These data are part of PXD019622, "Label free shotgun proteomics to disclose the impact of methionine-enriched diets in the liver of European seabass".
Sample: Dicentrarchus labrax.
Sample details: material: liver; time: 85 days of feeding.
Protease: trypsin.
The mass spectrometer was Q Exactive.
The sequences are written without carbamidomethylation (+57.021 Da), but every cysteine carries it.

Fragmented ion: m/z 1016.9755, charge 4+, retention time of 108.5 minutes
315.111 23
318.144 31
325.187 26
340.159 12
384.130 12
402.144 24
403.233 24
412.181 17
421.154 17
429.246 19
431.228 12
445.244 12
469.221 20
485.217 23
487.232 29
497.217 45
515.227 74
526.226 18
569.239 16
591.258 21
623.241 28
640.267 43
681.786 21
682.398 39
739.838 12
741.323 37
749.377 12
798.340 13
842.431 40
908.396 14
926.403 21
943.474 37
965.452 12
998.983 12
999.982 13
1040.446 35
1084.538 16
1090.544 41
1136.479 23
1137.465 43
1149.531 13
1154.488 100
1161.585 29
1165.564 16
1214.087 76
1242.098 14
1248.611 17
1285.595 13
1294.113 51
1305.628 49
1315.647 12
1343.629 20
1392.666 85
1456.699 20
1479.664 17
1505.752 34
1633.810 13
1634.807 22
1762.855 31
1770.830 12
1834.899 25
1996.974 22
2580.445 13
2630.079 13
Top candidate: CPGSLPEGQNNPQVCPYGLYAEQLSGSAFTCPRPANK (prob. 95%); PCGSLPEGQNNPQVCPYGLYAEQLSGSAFTCPRPANK (prob. 5%)
The peaks leave doubt about the order of one residue pair.
Calculated mass: 4063.8615 Da; Error: +2.8 ppm; Explained intensity: 80%; Bonds covered: 25 of 36; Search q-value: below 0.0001; From protein: Homogentisate 1,2-dioxygenase (HGD, E6ZIJ5); Position in protein: 21-57; Measured neutral mass: 4063.873 Da; Order not fixed by the main ion series: C1-G3, P6-E7, P12-Q13, Y17-L19, Y20-A21, P32-R33, P34-K37
Peak identities, assuming the first:
b3: 315.111
internal-PYG: 318.144
internal-PQV: 325.187
internal-NPQ: 340.159
b4-H2O: 384.130
b4: 402.144
internal-PEGQ: 412.181
internal-CPY: 421.154
y4: 429.246
internal-PYGL: 431.228
internal-PQVC: 485.217
a5: 487.232
b5-H2O: 497.217
b5: 515.227
internal-PEGQN: 526.226
internal-PEGQNN: 640.267
y6: 682.398
b7: 741.323
b8: 798.340
y7: 842.431
b9-H2O: 908.396
b9: 926.403
y8: 943.474
y18²⁺: 998.983
b10: 1040.446
y9: 1090.544
b11-H2O: 1136.479
b11-NH3: 1137.465
b11: 1154.488
y10: 1161.585
y21²⁺: 1165.564
y22²⁺: 1214.087
y11: 1248.611
y23-NH3²⁺: 1285.595
y23²⁺: 1294.113
y12: 1305.628
y24²⁺: 1343.629
y13: 1392.666
y14: 1505.752
y15: 1633.810
y15 M+1: 1634.807
y16: 1762.855
y18: 1996.974